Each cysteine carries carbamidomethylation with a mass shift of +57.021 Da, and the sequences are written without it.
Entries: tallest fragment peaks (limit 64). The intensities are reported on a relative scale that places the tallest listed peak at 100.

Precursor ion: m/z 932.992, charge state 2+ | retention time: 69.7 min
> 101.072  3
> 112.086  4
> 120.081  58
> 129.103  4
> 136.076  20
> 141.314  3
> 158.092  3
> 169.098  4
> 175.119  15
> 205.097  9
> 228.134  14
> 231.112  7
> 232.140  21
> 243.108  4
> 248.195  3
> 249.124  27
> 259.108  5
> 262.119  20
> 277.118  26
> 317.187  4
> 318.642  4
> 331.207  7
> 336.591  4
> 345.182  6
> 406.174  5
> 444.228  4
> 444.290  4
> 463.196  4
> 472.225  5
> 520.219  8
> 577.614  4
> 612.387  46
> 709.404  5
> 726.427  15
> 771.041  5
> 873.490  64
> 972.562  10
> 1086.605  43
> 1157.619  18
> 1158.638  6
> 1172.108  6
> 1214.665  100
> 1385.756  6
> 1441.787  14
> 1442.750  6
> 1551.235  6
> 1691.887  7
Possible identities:
  EFFGGLGANVFNPALVGR [99%]
PTMs: none
Calculated monoisotopic mass: 1863.9632 Da
Share of listed intensity explained: 80%
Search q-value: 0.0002
Fragment matches: 1214.665 y12, 873.490 y8, 120.081 immonium F, 612.387 y6, 1086.605 y10, 249.124 a2, 277.118 b2, 232.140 y2, 262.119 FN internal, 175.119 y1, 726.427 y7, 228.134 GGL internal, 1441.787 y15, 972.562 y9, 205.097 FG internal, 520.219 b5-H2O, 331.207 y3, 709.404 y7-NH3, 259.108 b2-H2O, 406.174 b3-H2O, 463.196 b4-H2O, 243.108 GAN internal, 169.098 PA internal, 444.290 y4, 112.086 immonium R-NH3, 158.092 y1-NH3

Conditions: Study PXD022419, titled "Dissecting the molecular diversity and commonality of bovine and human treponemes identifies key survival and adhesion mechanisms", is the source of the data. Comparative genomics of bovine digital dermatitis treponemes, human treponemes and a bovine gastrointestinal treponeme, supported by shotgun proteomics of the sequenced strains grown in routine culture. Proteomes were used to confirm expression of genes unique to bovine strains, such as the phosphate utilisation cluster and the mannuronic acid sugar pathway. Recorded for this sample: organism: Treponema pedis; material: cell pellet. Protein cleavage by trypsin. The measurements were made on Q Exactive.